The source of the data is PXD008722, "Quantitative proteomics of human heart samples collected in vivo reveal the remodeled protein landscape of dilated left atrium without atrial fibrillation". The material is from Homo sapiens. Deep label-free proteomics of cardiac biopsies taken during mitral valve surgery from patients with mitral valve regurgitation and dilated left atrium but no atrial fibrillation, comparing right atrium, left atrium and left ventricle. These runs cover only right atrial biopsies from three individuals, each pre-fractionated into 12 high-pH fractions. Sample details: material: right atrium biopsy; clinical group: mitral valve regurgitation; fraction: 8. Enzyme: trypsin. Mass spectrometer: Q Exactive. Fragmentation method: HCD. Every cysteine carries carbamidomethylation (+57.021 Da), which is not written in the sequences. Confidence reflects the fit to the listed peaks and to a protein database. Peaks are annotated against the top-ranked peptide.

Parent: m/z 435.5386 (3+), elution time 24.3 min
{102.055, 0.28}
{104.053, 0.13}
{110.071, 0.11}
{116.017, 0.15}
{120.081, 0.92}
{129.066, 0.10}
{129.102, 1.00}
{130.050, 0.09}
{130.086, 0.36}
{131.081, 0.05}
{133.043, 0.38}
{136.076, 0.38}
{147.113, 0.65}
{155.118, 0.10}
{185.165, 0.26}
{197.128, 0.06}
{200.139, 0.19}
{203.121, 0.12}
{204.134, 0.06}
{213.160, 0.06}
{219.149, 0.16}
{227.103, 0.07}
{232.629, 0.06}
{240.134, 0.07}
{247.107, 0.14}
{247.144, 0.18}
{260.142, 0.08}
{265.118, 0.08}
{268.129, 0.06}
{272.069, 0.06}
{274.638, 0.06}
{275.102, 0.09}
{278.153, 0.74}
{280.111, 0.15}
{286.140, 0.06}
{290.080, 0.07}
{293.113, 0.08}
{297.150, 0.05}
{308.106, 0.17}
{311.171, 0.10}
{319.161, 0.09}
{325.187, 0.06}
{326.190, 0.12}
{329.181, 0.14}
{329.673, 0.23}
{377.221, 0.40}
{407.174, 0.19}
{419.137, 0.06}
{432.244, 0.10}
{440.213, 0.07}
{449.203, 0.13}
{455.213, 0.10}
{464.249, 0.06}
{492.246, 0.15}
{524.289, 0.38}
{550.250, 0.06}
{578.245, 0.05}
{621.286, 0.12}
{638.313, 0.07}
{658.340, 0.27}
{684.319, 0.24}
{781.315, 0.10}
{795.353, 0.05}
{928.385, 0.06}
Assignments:
147.113,y1
278.153,y2
377.221,y3
524.289,y4
684.319,y5
200.139,b2
329.181,b3
492.246,b4
621.286,b5
781.315,b6
928.385,b7
129.102,y1-H2O
130.086,y1-NH3
260.142,y2-H2O
795.353,y6-H2O
311.171,b3-H2O
464.249,a4
219.149,int. FV-CO
247.144,int. FV
265.118,int. EY-CO
272.069,int. EC-H2O
275.102,int. EY-H2O
280.111,int. CF-CO
290.080,int. EC
293.113,int. EY
308.106,int. CF
407.174,int. CFV
550.250,int. KEYE
102.055,immonium E
104.053,immonium M
120.081,immonium F
133.043,immonium C(cam)
136.076,immonium Y
Hits: {"AKEYECFVMK": "very high"}
PTMs: only the fixed ones
Theoretical neutral mass: 1303.5941 Da
Precursor mass error: -0.1 ppm
Share of listed intensity explained: 72%
Source protein: Beta-taxilin (TXLNB, Q8N3L3)
Taxon: Homo sapiens
Precursor neutral mass: 1303.594 Da